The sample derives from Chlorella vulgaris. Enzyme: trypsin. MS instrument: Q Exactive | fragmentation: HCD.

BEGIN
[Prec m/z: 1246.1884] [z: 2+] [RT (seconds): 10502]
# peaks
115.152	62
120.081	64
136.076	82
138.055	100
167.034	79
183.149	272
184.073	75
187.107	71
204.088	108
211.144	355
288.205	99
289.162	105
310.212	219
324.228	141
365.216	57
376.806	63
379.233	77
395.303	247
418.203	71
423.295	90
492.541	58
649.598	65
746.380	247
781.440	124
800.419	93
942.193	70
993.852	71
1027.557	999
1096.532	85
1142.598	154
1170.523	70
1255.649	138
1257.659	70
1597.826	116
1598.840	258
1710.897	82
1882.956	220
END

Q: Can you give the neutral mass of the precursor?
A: It comes to 2490.362 Da, via (m/z − 1.00728) × 2.

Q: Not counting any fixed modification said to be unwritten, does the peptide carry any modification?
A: Modifications to report: none.

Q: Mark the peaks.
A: 289.162 y2+; 418.203 y3+; 746.380 y6+; 1027.557 y9+; 1142.598 y10+; 1255.649 y11+; 1597.826 y14+; 1882.956 y17+; 211.144 b2+; 324.228 b3+; 423.295 b4+; 781.440 b8+; 183.149 a2+; 395.303 a4+; 187.107 VS internal; 310.212 PLV internal

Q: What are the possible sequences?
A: LPLVSVGDITQIIDPLAQTVENR
Reliability: confident

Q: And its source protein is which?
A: Plastid lipid-associated protein/fibrillin conserved domain-containing protein (D9Q98_002013, A0A9D4TVE6), residues 136 to 158.

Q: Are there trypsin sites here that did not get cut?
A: No.

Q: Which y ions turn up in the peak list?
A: y2, y3, y6, y9, y10, y11, y14 and y17.

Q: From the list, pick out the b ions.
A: b2, b3, b4 and b8.